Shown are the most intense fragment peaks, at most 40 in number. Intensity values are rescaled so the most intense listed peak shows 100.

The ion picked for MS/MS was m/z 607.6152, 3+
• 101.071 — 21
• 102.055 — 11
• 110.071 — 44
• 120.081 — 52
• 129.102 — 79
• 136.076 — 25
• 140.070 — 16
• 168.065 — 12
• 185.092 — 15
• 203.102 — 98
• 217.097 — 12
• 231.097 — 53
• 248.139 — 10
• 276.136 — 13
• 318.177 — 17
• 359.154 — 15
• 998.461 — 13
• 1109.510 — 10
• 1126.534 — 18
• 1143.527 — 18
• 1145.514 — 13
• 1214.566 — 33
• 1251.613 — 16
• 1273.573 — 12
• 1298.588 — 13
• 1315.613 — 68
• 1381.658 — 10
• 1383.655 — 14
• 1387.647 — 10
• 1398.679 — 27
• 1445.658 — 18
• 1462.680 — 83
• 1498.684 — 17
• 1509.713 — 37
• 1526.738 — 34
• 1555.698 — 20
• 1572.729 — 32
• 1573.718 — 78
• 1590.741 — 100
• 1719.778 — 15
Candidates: {"TEQFTAMRDLYM[+15.9949]KNG": "likely, 80%", "TEQFTAM[+15.9949]RDLYMKNG": "long shot, 20%"}
These differ only in where the modification sits.
Interpreted peaks (top candidate): 318.177 (y3) | 1143.527 (y9) | 1214.566 (y10) | 1315.613 (y11) | 1462.680 (y12) | 1590.741 (y13) | 1719.778 (y14) | 231.097 (b2) | 359.154 (b3) | 1251.613 (y11-CH4SO) | 1298.588 (y11-NH3) | 1398.679 (y12-CH4SO) | 1445.658 (y12-NH3) | 1526.738 (y13-CH4SO) | 1572.729 (y13-H2O) | 1573.718 (y13-NH3) | 203.102 (a2) | 248.139 (int(QF-CO)) | 276.136 (int(QF)) | 101.071 (immonium Q) | 102.055 (immonium E) | 120.081 (immonium F) | 136.076 (immonium Y)

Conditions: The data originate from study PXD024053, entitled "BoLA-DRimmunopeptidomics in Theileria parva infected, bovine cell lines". The sample comes from Bos taurus. Proteolytic digestion was not part of the sample preparation.